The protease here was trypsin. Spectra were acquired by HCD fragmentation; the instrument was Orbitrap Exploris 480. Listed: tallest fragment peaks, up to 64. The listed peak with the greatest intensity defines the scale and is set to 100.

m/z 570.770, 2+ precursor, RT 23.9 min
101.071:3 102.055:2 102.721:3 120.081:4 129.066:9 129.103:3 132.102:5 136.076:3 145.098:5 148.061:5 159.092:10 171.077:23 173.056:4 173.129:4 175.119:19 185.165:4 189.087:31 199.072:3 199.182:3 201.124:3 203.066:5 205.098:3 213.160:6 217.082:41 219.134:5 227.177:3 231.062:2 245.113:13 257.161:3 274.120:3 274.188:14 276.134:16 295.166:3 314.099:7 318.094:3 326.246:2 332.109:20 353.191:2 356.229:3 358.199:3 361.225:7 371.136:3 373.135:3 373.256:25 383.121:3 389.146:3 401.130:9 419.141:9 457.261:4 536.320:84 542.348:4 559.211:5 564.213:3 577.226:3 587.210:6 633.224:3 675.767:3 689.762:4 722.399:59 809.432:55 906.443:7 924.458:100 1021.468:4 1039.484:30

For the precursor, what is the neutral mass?
Computed: 1139.525 Da. Method: (m/z − 1.00728) × 2.

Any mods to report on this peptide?
None.

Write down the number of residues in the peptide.
Peptide length = 9 residues.

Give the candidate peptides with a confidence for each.
TDDSWYVVR (confidence 99%)

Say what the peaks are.
136.08 Y immonium
159.09 W immonium
175.12 y1
189.09 a2
199.07 b2-H2O
203.07 DS internal
217.08 b2
231.06 DD internal
257.16 y2-NH3
274.12 SW internal
274.19 y2
314.10 b3-H2O
318.09 DDS internal
332.11 b3
353.19 y5-NH3^2+
356.23 y3-NH3
371.14 DSW-H2O internal
373.26 y3
389.15 DSW internal
401.13 b4-H2O
419.14 b4
536.32 y4
587.21 b5-H2O
722.40 y5
809.43 y6
906.44 y7-H2O
924.46 y7
1021.47 y8-H2O
1039.48 y8

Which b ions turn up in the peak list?
b2, b3 and b4.

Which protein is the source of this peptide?
Transcription termination/antitermination protein NusG (nusG, A0A1M4YWF9, Desulfofundulus australicus), residues 76 to 84 (shared; other genes: 2).

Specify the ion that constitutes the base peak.
m/z: 924.458 | Ion: y7 | Description: the last 7 residues (DSWYVVR), charge 1+